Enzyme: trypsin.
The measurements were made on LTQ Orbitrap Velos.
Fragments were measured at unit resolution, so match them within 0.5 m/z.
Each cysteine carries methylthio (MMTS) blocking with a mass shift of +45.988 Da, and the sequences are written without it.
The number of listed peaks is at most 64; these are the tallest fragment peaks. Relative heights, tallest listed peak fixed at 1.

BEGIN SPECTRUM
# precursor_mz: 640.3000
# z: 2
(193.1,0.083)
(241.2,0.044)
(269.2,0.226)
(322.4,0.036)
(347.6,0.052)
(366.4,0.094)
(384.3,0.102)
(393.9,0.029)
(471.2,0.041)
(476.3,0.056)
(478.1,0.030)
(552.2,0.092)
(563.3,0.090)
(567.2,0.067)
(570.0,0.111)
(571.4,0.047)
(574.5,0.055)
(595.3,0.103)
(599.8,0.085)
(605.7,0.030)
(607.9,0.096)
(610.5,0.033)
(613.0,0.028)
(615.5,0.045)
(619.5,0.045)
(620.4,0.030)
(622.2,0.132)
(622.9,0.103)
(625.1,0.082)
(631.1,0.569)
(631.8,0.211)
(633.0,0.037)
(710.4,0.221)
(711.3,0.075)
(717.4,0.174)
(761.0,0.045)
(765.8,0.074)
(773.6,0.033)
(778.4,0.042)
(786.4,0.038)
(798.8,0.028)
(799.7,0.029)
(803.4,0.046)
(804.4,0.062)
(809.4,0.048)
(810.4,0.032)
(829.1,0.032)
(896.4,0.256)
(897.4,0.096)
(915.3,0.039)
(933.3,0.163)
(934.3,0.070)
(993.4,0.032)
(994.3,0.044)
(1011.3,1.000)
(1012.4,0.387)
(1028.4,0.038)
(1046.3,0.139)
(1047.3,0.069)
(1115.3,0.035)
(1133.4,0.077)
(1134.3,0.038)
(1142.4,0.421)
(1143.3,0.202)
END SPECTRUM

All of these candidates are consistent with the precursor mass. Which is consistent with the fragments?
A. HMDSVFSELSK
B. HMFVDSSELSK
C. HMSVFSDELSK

Answer: A
Count the b and y ions that match: 19 for A, 14 for B and 11 for C.

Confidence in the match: very high
Annotated peaks: 1011.3 = y9, 631.1 = precursor-H2O²⁺, 1142.4 = y10, 1012.4 = y9+i, 896.4 = y8, 269.2 = b2, 710.4 = y6, 1143.3 = y10+i, 717.4 = b6, 933.3 = b8, 1046.3 = b9, 570.0 = b5, 384.3 = b3, 897.4 = y8+i, 552.2 = b5-H2O, 563.3 = y5, 1133.4 = b10, 711.3 = y6+i, 934.3 = b8+i, 1047.3 = b9+i, 804.4 = b7, 476.3 = y4, 809.4 = y7, 994.3 = y9-NH3, 471.2 = b4, 915.3 = b8-H2O, 1134.3 = b10+i, 1028.4 = b9-H2O, 1115.3 = b10-H2O, 993.4 = y9-H2O, 810.4 = y7+i